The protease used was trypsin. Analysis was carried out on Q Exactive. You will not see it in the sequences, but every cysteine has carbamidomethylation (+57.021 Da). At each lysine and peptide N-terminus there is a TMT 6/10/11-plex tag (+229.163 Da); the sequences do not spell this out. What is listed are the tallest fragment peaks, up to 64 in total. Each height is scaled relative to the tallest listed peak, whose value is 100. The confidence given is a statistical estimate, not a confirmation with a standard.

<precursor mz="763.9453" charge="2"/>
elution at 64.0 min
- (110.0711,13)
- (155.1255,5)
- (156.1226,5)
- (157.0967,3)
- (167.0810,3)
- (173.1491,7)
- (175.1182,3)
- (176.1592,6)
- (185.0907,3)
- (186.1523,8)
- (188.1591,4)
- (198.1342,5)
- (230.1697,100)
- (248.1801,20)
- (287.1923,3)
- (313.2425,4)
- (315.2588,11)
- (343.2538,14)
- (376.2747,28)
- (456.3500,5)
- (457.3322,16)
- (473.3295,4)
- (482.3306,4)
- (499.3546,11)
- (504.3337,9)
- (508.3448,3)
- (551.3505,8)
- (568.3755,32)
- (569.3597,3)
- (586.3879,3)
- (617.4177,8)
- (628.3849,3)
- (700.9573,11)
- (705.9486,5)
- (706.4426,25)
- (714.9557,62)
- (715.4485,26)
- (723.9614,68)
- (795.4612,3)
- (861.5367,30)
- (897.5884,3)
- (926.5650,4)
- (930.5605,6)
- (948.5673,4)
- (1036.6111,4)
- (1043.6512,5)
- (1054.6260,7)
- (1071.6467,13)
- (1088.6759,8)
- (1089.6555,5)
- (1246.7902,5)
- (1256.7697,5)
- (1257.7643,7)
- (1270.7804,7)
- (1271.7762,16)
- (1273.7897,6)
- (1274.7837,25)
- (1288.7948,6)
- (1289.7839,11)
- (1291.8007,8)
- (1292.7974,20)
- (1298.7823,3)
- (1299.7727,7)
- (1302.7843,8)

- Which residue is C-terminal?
  Lysine, symbol K.

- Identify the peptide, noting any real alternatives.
  LRS(ph)PFLQK
Est. probability: 99%

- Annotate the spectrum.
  {"whole tag": 230.1697, "a1+": 315.2588, "b1+": 343.2538, "y1+": 376.2747, "b2-NH3+": 482.3306, "b2+": 499.3546, "y2+": 504.3337, "b3-H3PO4+": 568.3755, "y3+": 617.4177, "prec-H3PO4++": 714.9557, "y5+": 861.5367, "y6-H3PO4+": 930.5605}

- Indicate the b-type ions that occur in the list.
  b1 and b2.